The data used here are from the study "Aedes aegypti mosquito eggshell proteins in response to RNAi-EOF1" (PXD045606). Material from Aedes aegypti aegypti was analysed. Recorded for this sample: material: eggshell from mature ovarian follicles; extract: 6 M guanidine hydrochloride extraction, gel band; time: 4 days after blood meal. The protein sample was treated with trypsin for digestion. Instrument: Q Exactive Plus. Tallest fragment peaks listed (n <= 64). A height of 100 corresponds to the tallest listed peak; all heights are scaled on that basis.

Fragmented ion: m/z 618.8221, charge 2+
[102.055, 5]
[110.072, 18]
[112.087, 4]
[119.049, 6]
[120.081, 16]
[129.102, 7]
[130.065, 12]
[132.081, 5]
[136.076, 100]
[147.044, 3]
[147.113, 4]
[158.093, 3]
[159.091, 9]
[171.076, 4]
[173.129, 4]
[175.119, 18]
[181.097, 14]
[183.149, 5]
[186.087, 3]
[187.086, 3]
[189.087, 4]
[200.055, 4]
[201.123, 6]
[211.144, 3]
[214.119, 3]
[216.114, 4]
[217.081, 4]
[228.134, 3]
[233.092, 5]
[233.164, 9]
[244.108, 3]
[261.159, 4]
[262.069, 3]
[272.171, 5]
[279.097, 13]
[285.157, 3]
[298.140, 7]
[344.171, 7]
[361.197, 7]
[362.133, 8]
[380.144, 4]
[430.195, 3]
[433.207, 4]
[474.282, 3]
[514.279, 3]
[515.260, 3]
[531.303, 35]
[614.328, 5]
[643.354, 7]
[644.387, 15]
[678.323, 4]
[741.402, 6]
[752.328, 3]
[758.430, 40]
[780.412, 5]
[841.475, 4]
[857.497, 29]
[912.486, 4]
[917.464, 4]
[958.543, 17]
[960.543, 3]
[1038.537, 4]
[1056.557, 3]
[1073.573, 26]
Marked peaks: 175.119 y1 | 361.197 y2 | 474.282 y3 | 531.303 y4 | 644.387 y5 | 758.430 y6 | 857.497 y7 | 958.543 y8 | 1073.573 y9 | 279.097 b2 | 380.144 b3 | 158.093 y1-17 | 344.171 y2-17 | 514.279 y4-17 | 741.402 y6-17 | 362.133 b3-18 | 173.129 int(TV-28) | 189.087 int(DT-28) | 201.123 int(TV) | 214.119 int(VN) | 217.081 int(DT) | 228.134 int(NL) | 285.157 int(NLG) | 430.195 int(DTVN) | 112.087 immonium R-17 | 136.076 immonium Y | 159.091 immonium W
Sequence: YDTVNLGLWR
Estimated confidence: confident, 99%
Mods: none
Precursor error: -0.2 ppm
Share of listed intensity explained: 65%
Cleavages seen: 9 of 9
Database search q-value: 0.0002
Precursor neutral mass: 1235.630 Da